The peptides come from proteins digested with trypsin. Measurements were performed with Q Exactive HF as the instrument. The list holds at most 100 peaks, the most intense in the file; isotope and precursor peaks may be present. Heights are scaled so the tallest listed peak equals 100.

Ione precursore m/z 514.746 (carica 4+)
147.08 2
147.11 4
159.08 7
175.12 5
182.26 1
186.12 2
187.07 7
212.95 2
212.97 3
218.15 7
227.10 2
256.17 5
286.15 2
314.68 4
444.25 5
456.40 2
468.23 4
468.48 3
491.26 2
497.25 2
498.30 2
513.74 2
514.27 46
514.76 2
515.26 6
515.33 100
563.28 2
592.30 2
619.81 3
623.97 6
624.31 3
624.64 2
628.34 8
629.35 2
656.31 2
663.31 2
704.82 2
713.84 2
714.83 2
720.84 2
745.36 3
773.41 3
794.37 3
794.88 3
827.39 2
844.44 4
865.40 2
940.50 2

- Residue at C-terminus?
  That is lysine (K).

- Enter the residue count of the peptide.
  Number of residues: 20.

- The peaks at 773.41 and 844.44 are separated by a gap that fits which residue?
  For a gap of 71.03, the match is alanine (A), with residue mass 71.04.

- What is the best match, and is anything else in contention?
  1) GEPGKFEAN(deam)GSHAEVTPEAK: fairly high

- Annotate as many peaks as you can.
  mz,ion
218.15,y2
159.08,a2
187.07,b2
623.97,y18³⁺
444.25,y4
147.11,y1
844.44,y8
624.31,y18³⁺+i
794.37,y15²⁺
773.41,y7
794.88,y15²⁺+i
745.36,b7
656.31,y13²⁺
563.28,y11²⁺
624.64,y18³⁺+2i
227.10,int. EP
720.84,y14²⁺
186.12,int. GK
491.26,y9²⁺

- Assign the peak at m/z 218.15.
  The peak at m/z 218.15 belongs to y2, i.e. the last 2 residues (AK), charge 1+.

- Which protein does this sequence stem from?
  Ankyrin 3 (ANK3, A0AAA9RXF1), residues 4233 to 4252.

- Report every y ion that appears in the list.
  y1, y2, y4, y7, y8, y9, y11, y13, y14, y15 and y18.